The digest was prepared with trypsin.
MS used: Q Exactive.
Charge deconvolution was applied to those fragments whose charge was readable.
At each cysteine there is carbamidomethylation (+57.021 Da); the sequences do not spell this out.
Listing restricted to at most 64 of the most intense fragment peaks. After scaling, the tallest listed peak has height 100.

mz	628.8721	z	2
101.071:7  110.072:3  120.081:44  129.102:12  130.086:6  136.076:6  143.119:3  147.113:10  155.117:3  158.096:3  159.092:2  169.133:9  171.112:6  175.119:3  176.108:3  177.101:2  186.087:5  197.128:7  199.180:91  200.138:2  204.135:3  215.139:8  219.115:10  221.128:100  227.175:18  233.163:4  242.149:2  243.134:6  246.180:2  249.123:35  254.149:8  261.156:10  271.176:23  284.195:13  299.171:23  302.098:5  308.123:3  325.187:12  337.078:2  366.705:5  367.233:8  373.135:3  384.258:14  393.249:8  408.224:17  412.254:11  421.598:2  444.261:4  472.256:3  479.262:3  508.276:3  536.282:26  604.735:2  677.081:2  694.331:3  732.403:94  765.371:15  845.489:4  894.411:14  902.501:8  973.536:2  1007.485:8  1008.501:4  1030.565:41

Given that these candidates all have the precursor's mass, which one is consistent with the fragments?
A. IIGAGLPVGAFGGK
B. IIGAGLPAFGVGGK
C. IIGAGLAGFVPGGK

Choice A, IIGAGLPVGAFGGK.

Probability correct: 0.99
Assigned peaks:
732.40 y8
199.18 a2
120.08 Imm-F
1030.57 y12
536.28 y6
299.17 internal IGAG
227.18 b2
408.22 y4
384.26 a5
284.20 b3
325.19 internal PVGA
129.10 y1-H2O
412.25 b5
261.16 y3
147.11 y1
169.13 internal PV-CO
367.23 internal GLPV
254.15 internal PVG
902.50 y10
197.13 internal PV
130.09 y1-NH3
171.11 internal IG
186.09 internal GAG
366.71 y8^2+
845.49 y9
479.26 y5
143.12 internal IG-CO
472.26 internal PVGAF
204.14 y2
973.54 y11
242.15 internal IGA